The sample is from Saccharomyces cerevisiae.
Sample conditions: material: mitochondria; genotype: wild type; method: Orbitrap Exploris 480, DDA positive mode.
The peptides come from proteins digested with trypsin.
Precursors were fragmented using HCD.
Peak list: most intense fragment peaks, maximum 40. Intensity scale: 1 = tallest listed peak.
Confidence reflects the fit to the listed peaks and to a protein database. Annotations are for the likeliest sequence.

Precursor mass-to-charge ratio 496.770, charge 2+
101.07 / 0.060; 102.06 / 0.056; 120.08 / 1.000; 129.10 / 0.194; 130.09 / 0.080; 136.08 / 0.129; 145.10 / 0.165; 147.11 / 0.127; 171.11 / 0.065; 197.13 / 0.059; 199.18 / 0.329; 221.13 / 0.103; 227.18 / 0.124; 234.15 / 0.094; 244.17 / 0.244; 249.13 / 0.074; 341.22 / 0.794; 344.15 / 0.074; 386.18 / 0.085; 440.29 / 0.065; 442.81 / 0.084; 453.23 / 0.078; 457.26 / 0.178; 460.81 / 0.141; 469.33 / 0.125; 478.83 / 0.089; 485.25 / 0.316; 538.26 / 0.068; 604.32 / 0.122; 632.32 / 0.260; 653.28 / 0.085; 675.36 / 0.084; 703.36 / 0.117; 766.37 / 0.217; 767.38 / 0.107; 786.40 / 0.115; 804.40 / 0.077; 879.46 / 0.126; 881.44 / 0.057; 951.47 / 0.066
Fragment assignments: 147.11 -> y1; 538.26 -> y4; 653.28 -> y5; 766.37 -> y6; 879.46 -> y7; 227.18 -> b2; 129.10 -> y1-H2O; 130.09 -> y1-NH3; 199.18 -> a2; 344.15 -> internal-LDD; 102.06 -> imm(E); 120.08 -> imm(F)
Candidate peptides:
* ILLDDFEK - firm
Molecular formula: C46H73N9O15 | Calculated mass: 991.5226 Da | Cleavages seen: 5 of 7 | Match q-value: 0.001 | From protein: Mitochondrial intermediate peptidase (OCT1, P35999) | Measured neutral mass: 991.525 Da | Order not shown by the fragments: D5-E7
Probably mixed in: RDGGVFATFVVPPK (3+), giving 244.17 -> y2; 341.22 -> y3; 386.18 -> b4; 440.29 -> y4; 485.25 -> b5; 632.32 -> b6; 703.36 -> b7; 804.40 -> b8